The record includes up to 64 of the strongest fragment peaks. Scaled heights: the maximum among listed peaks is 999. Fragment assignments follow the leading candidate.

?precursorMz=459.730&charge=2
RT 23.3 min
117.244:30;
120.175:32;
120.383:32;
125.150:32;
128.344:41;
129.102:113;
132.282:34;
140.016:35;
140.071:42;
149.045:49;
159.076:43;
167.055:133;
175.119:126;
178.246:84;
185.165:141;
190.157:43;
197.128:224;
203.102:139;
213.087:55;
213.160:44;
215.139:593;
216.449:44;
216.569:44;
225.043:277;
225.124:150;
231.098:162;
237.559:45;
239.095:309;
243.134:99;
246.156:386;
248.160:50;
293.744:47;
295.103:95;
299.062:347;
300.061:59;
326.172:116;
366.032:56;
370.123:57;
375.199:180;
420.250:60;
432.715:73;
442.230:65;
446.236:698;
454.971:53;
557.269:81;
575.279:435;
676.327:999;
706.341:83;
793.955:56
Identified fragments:
175.119	y1 +R
246.156	y2 +A
375.199	y3 +E
446.236	y4 +A
575.279	y5 +E
676.327	y6 +T
243.134	b2 +EL
557.269	y5-H2O
225.124	b2-H2O
326.172	b3-H2O
215.139	a2
203.102	internal TE-CO
213.087	internal TE-H2O
231.098	internal TE
Ranking:
1) ELTEAEAR (very high)
Theoretical neutral mass: 917.4454 Da
Bond coverage: 6 of 7
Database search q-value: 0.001
Protein: Immunoglobulin A1 protease (iga, Q59947)
Residues: 1740-1747
Organism: Streptococcus pneumoniae
Measured neutral mass: 917.445 Da

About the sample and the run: Biological source: Streptococcus pneumoniae. Recorded for this sample: strain: CCUG 17113; material: intact cells (surface-shaved peptides); medium: Columbia agar with 5% horse blood; time: 18 h (stationary phase); extract: trypsin surface shaving; method: Orbitrap Fusion Lumos, DDA. Protease used: trypsin.